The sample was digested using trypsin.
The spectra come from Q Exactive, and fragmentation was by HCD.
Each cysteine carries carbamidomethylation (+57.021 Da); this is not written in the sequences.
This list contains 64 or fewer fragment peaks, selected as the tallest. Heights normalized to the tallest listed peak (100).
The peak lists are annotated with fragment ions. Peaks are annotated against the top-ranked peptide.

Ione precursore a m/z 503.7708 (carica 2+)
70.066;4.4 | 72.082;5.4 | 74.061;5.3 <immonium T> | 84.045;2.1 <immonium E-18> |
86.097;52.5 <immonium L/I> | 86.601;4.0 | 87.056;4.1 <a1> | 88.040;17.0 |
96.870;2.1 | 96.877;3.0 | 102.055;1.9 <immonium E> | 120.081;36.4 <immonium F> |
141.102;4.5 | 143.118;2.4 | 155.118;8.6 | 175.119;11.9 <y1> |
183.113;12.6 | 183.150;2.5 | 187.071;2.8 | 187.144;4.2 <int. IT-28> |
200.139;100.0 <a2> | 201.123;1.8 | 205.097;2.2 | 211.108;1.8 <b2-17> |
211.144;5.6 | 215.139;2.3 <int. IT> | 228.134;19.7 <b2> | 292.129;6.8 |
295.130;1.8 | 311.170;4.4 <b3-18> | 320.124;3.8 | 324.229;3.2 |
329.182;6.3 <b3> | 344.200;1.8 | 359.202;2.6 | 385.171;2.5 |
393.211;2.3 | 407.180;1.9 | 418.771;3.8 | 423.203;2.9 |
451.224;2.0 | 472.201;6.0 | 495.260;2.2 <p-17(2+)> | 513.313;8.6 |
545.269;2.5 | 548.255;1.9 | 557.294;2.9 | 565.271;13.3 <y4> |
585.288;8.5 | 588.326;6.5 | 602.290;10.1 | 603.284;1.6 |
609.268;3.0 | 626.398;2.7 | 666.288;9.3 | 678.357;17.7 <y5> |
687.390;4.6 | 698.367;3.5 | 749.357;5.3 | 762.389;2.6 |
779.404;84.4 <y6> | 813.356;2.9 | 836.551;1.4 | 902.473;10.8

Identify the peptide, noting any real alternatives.
1. NITLNFER	0.99

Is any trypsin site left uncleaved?
It has none.

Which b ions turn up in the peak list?
b2 and b3.

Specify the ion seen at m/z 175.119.
The peak at m/z 175.119 comes from y1, that is, the last residue (R), charge 1+.

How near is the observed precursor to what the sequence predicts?
+2.7 ppm, based on a calculated m/z of 503.7694.